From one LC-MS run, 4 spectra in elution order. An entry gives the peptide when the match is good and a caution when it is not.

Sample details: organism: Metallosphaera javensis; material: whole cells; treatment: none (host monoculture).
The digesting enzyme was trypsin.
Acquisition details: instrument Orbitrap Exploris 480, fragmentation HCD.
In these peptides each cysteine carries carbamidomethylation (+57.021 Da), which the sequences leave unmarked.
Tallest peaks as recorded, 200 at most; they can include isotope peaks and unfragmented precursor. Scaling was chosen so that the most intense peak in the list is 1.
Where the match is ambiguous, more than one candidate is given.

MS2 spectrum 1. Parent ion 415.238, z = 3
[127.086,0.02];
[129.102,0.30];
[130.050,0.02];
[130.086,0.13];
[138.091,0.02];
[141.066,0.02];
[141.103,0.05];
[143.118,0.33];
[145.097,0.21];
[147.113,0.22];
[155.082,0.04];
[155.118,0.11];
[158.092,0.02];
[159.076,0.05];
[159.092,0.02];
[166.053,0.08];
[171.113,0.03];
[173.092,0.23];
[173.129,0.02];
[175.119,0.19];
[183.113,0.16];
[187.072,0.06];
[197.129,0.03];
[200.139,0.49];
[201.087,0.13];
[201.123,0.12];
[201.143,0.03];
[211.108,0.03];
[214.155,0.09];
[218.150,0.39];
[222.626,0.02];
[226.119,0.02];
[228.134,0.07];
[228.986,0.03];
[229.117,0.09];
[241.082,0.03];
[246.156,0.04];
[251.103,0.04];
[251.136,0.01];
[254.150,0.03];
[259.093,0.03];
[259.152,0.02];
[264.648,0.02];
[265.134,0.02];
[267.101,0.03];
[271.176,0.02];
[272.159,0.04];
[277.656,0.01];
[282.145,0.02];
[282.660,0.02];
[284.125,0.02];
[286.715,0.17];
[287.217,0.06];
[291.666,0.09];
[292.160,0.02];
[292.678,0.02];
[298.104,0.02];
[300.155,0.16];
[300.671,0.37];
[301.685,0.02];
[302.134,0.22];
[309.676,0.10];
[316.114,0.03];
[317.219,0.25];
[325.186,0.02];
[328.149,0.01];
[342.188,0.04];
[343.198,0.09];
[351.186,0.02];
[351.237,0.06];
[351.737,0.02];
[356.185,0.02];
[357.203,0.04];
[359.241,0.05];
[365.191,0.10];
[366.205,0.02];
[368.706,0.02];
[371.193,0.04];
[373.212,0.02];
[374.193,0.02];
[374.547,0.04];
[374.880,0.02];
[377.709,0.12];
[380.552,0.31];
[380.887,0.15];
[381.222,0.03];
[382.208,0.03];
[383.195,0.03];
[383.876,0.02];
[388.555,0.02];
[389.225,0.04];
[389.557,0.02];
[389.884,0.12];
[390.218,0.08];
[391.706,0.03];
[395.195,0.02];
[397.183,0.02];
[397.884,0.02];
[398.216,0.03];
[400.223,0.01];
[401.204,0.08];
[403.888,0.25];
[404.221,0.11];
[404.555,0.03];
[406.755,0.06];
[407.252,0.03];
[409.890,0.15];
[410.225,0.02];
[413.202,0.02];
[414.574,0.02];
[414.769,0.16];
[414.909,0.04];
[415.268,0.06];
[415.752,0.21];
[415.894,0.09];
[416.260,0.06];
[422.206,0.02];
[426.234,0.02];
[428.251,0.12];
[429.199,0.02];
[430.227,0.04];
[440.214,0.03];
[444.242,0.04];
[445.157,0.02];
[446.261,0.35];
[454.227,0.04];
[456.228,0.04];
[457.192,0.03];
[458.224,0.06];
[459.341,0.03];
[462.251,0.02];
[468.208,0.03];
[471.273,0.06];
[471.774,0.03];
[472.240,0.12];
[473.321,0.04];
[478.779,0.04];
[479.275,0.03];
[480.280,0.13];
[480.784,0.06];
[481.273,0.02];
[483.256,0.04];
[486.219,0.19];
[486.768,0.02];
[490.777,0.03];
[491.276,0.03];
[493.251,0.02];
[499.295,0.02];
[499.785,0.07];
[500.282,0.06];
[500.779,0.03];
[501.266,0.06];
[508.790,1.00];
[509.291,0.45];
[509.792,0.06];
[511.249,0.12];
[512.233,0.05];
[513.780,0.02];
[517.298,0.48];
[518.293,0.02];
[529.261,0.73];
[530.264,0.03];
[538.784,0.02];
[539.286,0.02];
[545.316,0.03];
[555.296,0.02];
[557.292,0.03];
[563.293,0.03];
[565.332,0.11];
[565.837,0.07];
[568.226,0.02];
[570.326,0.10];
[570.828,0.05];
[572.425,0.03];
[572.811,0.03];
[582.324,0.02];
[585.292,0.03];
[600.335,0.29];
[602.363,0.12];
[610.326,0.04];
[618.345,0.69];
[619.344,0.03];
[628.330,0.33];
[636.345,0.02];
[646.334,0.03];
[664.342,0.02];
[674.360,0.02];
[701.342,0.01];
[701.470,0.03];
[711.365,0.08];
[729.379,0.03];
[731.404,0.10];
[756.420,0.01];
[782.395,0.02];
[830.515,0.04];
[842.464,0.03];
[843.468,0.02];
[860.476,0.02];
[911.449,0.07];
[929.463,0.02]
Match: K(me)EEQIEVRAK [0.80]; KE(me)EQIEVRAK [0.05]
Ions assigned for the first candidate:
* 129.102 = y1-H2O
* 130.086 = y1-NH3
* 147.113 = y1
* 200.139 = y2-H2O
* 201.123 = y2-NH3
* 201.143 = y2-H2O M+1
* 218.150 = y2
* 254.150 = b2-H2O
* 265.134 = b4^2
* 272.159 = b2
* 292.678 = y5-H2O^2
* 301.685 = y5^2
* 373.212 = a3
* 383.195 = b3-H2O
* 401.204 = b3
* 473.321 = y4
* 501.266 = a4
* 511.249 = b4-H2O
* 512.233 = b4-NH3
* 513.780 = b8^2
* 529.261 = b4
* 530.264 = b4 M+1
* 602.363 = y5

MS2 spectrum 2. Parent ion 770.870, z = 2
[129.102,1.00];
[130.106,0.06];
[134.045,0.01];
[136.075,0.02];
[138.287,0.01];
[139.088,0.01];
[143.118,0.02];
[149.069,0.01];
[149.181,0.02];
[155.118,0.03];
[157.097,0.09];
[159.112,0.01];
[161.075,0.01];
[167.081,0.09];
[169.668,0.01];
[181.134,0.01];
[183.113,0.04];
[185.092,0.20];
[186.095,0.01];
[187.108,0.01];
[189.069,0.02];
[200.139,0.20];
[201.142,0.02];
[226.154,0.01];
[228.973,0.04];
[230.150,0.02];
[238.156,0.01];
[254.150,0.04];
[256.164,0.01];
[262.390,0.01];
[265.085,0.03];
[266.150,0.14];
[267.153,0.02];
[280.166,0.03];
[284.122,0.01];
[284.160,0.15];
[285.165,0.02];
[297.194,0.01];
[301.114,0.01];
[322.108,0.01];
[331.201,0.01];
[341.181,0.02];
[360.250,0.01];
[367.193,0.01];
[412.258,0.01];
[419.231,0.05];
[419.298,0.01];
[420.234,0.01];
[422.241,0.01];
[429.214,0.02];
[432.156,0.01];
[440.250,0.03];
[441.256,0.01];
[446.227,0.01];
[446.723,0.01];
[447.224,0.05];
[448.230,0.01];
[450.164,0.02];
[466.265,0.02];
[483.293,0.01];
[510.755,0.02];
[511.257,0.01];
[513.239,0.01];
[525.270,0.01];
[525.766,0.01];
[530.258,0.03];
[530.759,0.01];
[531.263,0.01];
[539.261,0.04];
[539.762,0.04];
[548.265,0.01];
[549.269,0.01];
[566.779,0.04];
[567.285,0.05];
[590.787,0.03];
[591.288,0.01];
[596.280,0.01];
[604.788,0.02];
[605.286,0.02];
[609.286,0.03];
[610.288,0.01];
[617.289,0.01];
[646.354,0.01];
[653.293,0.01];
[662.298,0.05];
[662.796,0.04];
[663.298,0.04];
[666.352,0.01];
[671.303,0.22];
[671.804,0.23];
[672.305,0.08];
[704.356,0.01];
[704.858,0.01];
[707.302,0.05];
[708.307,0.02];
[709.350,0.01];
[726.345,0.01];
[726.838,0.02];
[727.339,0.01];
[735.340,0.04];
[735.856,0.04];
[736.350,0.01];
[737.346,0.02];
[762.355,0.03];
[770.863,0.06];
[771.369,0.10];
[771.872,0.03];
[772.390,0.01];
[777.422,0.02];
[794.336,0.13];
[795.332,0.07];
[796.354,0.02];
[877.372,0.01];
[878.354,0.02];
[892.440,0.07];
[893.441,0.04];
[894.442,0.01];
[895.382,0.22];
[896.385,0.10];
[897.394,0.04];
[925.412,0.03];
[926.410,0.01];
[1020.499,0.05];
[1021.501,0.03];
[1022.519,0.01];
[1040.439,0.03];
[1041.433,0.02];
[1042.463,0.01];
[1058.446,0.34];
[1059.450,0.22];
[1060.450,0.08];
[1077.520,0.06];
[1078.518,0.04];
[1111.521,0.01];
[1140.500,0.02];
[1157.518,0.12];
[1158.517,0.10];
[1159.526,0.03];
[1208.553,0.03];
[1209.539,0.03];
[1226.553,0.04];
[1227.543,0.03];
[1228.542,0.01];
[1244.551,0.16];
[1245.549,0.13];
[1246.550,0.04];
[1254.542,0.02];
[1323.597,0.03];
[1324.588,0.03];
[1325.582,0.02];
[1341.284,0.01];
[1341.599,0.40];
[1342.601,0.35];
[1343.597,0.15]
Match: AKPSVYTSK(me)DQGMD [0.55]; AKPSVYTSKD(me)QGMD [0.35]
Ions assigned for the first candidate:
* 134.045 = y1
* 136.075 = Y immonium
* 157.097 = PS-CO internal
* 159.112 = SV-CO internal
* 161.075 = GM-CO internal
* 167.081 = PS-H2O internal
* 183.113 = b2-NH3
* 185.092 = PS internal
* 186.095 = PS internal M+1
* 187.108 = SV internal
* 189.069 = GM internal
* 200.139 = b2
* 201.142 = b2 M+1
* 226.154 = KP internal
* 230.150 = SK(me) internal
* 265.085 = y2
* 266.150 = PSV-H2O internal
* 267.153 = PSV-H2O internal M+1
* 280.166 = b3-NH3
* 284.160 = PSV internal
* 285.165 = PSV internal M+1
* 297.194 = b3
* 301.114 = DQG internal
* 322.108 = y3
* 412.258 = KPSV internal
* 432.156 = y4-H2O
* 446.227 = TSK(me)D internal
* 447.224 = PSVY internal
* 448.230 = PSVY internal M+1
* 450.164 = y4
* 466.265 = b5-NH3
* 483.293 = b5
* 646.354 = b6
* 662.298 = y12-H2O^2
* 662.796 = y12-H2O^2 M+1
* 663.298 = y12-H2O^2 M+2
* 671.303 = y12^2
* 671.804 = y12^2 M+1
* 672.305 = y12^2 M+2
* 704.356 = b13^2
* 704.858 = b13^2 M+1
* 707.302 = y6
* 708.307 = y6 M+1
* 726.345 = y13-H2O^2
* 726.838 = y13-NH3^2
* 727.339 = y13-NH3^2 M+1
* 762.355 = precursor-NH3^2
* 794.336 = y7
* 877.372 = y8-H2O
* 878.354 = y8-NH3
* 895.382 = y8
* 896.385 = y8 M+1
* 897.394 = y8 M+2
* 1040.439 = y9-H2O
* 1058.446 = y9
* 1059.450 = y9 M+1
* 1060.450 = y9 M+2
* 1157.518 = y10
* 1158.517 = y10 M+1
* 1159.526 = y10 M+2
* 1244.551 = y11
* 1245.549 = y11 M+1
* 1246.550 = y11 M+2
* 1323.597 = y12-H2O
* 1341.599 = y12
* 1342.601 = y12 M+1
* 1343.597 = y12 M+2

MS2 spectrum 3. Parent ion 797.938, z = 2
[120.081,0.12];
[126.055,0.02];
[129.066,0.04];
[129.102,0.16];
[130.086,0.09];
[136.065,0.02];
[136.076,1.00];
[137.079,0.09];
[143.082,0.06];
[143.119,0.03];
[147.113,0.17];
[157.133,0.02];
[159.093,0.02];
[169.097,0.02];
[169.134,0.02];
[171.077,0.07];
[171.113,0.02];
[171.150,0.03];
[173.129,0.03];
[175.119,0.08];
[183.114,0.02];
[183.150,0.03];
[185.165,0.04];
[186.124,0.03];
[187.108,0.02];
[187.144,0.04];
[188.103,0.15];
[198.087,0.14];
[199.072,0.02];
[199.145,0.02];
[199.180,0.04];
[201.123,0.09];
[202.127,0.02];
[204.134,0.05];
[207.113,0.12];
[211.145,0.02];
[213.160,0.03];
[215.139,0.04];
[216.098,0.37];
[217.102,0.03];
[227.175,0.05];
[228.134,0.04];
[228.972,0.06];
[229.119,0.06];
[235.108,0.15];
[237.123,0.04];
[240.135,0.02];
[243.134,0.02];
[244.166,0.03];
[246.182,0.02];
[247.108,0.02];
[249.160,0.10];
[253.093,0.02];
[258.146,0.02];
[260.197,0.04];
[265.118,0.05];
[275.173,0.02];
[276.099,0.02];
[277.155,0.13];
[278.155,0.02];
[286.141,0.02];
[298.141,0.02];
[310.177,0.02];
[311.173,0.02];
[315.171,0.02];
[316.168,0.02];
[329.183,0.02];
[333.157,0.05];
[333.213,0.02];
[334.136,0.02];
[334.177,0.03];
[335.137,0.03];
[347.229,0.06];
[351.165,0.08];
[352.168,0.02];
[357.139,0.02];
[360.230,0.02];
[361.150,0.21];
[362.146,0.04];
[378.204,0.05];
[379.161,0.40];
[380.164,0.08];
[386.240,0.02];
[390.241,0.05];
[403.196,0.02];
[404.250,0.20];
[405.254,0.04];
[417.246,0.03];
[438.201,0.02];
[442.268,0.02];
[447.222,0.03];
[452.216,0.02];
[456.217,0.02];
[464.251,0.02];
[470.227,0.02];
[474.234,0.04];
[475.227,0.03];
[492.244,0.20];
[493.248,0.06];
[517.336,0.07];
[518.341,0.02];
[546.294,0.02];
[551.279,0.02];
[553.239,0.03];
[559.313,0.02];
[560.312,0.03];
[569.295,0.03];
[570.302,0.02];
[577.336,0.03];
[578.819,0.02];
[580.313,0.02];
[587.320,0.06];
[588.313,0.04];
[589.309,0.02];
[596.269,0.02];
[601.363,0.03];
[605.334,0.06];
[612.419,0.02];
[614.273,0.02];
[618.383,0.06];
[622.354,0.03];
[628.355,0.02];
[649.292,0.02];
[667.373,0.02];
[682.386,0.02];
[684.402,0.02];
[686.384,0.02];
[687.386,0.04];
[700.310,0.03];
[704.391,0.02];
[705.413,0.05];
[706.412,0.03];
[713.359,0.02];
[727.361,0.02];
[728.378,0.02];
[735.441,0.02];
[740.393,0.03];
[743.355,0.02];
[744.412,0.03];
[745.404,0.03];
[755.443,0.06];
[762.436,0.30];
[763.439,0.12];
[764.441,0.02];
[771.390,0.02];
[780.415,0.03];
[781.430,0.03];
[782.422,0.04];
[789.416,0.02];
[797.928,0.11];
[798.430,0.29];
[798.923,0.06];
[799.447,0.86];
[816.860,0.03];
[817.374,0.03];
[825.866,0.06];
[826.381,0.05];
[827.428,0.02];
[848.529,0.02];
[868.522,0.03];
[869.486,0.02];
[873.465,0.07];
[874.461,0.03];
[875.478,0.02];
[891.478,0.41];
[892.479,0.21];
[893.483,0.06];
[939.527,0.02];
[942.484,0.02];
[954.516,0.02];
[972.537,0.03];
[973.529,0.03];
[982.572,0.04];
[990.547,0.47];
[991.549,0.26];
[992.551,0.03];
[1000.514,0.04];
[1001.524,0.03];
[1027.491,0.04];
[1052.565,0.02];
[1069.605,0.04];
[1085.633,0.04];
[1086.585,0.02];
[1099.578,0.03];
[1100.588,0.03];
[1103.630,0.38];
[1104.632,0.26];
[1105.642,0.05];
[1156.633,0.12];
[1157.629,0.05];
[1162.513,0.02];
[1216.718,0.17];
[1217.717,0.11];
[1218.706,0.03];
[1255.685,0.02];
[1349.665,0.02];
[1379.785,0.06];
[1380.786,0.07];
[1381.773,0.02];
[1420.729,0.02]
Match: NTYLLVQ(deam)GSTIGSIK [0.99]
Modifications: deamidation on Q7 | Monoisotopic mass: 1593.8614 Da | Cleavages seen: 13 of 14
Ions assigned:
* 129.102 = y1-H2O
* 130.086 = y1-NH3
* 136.076 = Y immonium
* 137.079 = Y immonium M+1
* 143.119 = IG-CO internal
* 147.113 = y1
* 171.113 = IG internal
* 173.129 = SI-CO internal
* 183.114 = SI-H2O internal
* 185.165 = LV-CO internal
* 187.144 = TI-CO internal
* 188.103 = a2
* 198.087 = b2-H2O
* 199.072 = b2-NH3
* 199.180 = LL-CO internal
* 201.123 = SI internal
* 202.127 = SI internal M+1
* 213.160 = LV internal
* 215.139 = TI internal
* 216.098 = b2
* 217.102 = b2 M+1
* 227.175 = LL internal
* 229.119 = VQ(deam) internal
* 237.123 = TY-CO internal
* 240.135 = IGS-H2O internal
* 247.108 = TY-H2O internal
* 249.160 = YL-CO internal
* 258.146 = IGS internal
* 260.197 = y2
* 265.118 = TY internal
* 277.155 = YL internal
* 278.155 = YL internal M+1
* 286.141 = VQ(deam)G internal
* 347.229 = y3
* 351.165 = a3
* 352.168 = a3 M+1
* 361.150 = b3-H2O
* 378.204 = TYL internal
* 379.161 = b3
* 380.164 = b3 M+1
* 386.240 = y4-H2O
* 390.241 = YLL internal
* 404.250 = y4
* 405.254 = y4 M+1
* 464.251 = a4
* 474.234 = b4-H2O
* 492.244 = b4
* 493.248 = b4 M+1
* 517.336 = y5
* 518.341 = y5 M+1
* 577.336 = a5
* 587.320 = b5-H2O
* 605.334 = b5
* 618.383 = y6
* 686.384 = b6-H2O
* 704.391 = b6
* 705.413 = y7
* 706.412 = y7 M+1
* 745.404 = y8-NH3
* 762.436 = y8
* 763.439 = y8 M+1
* 764.441 = y8 M+2
* 873.465 = y9-H2O
* 874.461 = y9-H2O M+1
* 891.478 = y9
* 892.479 = y9 M+1
* 893.483 = y9 M+2
* 972.537 = y10-H2O
* 973.529 = y10-NH3
* 990.547 = y10
* 991.549 = y10 M+1
* 992.551 = y10 M+2
* 1103.630 = y11
* 1104.632 = y11 M+1
* 1105.642 = y11 M+2
* 1216.718 = y12
* 1217.717 = y12 M+1
* 1379.785 = y13
* 1380.786 = y13 M+1

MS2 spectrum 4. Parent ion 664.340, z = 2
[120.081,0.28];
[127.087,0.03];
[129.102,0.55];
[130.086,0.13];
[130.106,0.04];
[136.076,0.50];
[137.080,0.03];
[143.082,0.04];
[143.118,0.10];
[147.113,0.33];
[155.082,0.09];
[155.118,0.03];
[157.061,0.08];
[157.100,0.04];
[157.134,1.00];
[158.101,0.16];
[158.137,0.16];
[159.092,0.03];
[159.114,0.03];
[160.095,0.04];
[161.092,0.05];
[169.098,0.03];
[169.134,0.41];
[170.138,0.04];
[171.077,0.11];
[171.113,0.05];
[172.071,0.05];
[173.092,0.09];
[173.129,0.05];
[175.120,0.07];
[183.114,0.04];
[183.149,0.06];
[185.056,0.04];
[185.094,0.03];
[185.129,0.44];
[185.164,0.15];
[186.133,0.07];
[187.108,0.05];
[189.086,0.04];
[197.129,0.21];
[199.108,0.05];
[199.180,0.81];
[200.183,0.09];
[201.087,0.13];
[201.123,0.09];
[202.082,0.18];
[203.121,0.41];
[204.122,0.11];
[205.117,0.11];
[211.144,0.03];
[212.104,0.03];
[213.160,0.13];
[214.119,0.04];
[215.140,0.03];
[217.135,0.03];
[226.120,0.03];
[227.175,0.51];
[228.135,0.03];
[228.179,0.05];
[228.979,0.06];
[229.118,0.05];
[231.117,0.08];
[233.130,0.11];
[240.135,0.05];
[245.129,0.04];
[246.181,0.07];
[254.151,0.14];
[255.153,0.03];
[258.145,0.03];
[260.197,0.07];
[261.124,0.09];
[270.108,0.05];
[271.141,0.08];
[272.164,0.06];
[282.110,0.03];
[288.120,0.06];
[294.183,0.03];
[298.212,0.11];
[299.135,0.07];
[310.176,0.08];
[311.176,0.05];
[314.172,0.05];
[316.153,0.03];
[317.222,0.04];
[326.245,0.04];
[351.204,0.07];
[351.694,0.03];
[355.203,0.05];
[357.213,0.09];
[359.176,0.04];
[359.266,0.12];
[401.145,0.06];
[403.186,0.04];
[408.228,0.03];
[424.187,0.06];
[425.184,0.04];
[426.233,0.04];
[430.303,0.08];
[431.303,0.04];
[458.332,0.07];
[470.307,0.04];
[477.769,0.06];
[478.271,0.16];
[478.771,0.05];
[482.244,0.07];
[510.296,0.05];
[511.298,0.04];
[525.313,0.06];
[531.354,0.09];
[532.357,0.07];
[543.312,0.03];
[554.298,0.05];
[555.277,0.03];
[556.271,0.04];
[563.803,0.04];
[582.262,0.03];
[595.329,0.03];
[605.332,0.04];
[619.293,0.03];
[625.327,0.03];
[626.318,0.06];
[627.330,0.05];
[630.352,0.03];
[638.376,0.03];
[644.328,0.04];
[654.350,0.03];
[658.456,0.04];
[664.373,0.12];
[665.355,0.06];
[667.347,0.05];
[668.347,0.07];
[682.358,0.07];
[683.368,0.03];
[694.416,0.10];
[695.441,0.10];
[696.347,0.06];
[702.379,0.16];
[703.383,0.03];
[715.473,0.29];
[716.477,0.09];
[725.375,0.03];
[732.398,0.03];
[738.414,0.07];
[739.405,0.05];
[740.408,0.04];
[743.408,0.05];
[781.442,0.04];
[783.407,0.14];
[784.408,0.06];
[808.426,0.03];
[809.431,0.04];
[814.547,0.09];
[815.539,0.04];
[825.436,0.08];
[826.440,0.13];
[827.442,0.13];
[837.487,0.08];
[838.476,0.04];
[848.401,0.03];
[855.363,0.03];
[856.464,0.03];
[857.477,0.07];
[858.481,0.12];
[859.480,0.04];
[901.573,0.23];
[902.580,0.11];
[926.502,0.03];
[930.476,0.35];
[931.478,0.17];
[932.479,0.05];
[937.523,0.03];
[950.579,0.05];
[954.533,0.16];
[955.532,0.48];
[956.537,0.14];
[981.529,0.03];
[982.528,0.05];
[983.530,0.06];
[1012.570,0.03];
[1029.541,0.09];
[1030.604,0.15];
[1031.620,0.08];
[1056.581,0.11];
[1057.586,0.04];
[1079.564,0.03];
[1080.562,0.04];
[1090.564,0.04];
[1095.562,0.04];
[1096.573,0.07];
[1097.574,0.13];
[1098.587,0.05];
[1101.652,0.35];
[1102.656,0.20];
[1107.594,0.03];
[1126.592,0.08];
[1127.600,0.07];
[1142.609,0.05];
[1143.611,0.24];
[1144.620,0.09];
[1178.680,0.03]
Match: SNPVFTSLMGFK [0.90]
Modifications: none | Monoisotopic mass: 1326.6642 Da | Cleavages seen: 10 of 11
Ions assigned:
* 120.081 = F immonium
* 129.102 = y1-H2O
* 130.086 = y1-NH3
* 130.106 = y1-H2O M+1
* 147.113 = y1
* 185.056 = b2-NH3
* 202.082 = b2
* 271.141 = a3
* 282.110 = b3-NH3
* 294.183 = y2
* 299.135 = b3
* 351.204 = y3
* 482.244 = y4
* 563.803 = y10^2
* 595.329 = y5
* 682.358 = y6
* 683.368 = y6 M+1
* 783.407 = y7
* 784.408 = y7 M+1
* 930.476 = y8
* 931.478 = y8 M+1
* 932.479 = y8 M+2
* 1029.541 = y9
* 1126.592 = y10
* 1127.600 = y10 M+1